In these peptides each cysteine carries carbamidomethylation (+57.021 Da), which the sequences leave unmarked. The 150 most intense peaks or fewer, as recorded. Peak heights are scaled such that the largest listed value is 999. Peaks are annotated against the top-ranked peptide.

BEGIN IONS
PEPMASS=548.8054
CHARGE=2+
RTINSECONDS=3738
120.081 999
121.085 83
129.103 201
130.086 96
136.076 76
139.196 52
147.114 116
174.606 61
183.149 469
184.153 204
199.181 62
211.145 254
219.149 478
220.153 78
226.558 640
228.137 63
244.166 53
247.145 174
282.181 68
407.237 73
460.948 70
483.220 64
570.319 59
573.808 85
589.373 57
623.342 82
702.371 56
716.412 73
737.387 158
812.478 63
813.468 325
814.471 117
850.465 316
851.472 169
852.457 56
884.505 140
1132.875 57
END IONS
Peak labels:
| m/z | ion |
|---|---|
| 147.114 | y1 +K |
| 623.342 | y5 |
| 737.387 | y6 +N |
| 850.465 | y7 +L |
| 247.145 | b2 +FV |
| 129.103 | y1-H2O |
| 130.086 | y1-NH3 |
| 219.149 | a2 |
| 228.137 | internal LN |
| 120.081 | immonium F |
| 121.085 | immonium F isotope |
| 220.153 | a2 isotope |
| 851.472 | y7 isotope |
Proposed peptide: FVLNETFVK (secure, 99%)
Share of listed intensity explained: 48%; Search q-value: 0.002; Protein: General negative regulator of transcription subunit 1 (FOMPIDRAFT_1059574, S8EB64); Protein positions: 933-941; Precursor neutral mass: 1095.596 Da

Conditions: Source species: Fomitopsis pinicola. Proteins were cut into peptides with trypsin. The spectra were recorded on Orbitrap Exploris 480.